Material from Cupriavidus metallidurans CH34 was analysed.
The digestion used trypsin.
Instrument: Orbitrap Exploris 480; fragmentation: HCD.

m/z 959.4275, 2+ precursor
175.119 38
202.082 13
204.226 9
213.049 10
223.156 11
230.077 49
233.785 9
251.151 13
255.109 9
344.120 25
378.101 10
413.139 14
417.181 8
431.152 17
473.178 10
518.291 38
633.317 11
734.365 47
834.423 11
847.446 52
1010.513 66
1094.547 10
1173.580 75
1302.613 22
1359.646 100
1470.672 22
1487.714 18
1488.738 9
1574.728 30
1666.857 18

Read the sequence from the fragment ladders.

With a charge of 2+, the precursor at m/z 959.4275 amounts to 1916.840 Da as a neutral molecule.

y ladder from the C-terminus, baseline water + proton = 19.018:
y1 175.119: +156.101 = R
y(n) 518.291: +343.172 = an open gap
y(n) 633.317: +115.026 = D
y(n) 734.365: +101.048 = T
y(n) 847.446: +113.081 = L/I
y(n) 1010.513: +163.067 = Y
y(n) 1173.580: +163.067 = Y
y(n) 1302.613: +129.033 = E
y(n) 1359.646: +57.033 = G
y(n) 1487.714: +128.068 = Q
y(n) 1574.728: +87.014 = S
Last y ion to MH+: 343.12 = an open gap

b series read N-terminus first; origin at a proton (1.007):
b2 230.077: +229.070 = perhaps D + N (order unknown)
b3 344.120: +114.043 = N
b4 431.152: +87.032 = S

From these steps alone: (229.070 Da)NSQGEYYLTD(343.172 Da)R. Mass does not tell L from I, so L stands for either.

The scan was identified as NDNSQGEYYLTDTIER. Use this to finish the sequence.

229.070 = ND (calculated 229.070)
343.172 = TIE (calculated 343.174)
Whole peptide: calculated 1916.839 Da, measured 1916.840.

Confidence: 0.99
Peaks accounted for: 1359.646 [y11], 1173.580 [y9], 1010.513 [y8], 847.446 [y7], 230.077 [b2], 734.365 [y6], 518.291 [y4], 175.119 [y1], 1574.728 [y13], 344.120 [b3], 1470.672 [y12-NH3], 1302.613 [y10], 1487.714 [y12], 431.152 [b4], 413.139 [b4-H2O], 202.082 [a2], 633.317 [y5], 213.049 [b2-NH3]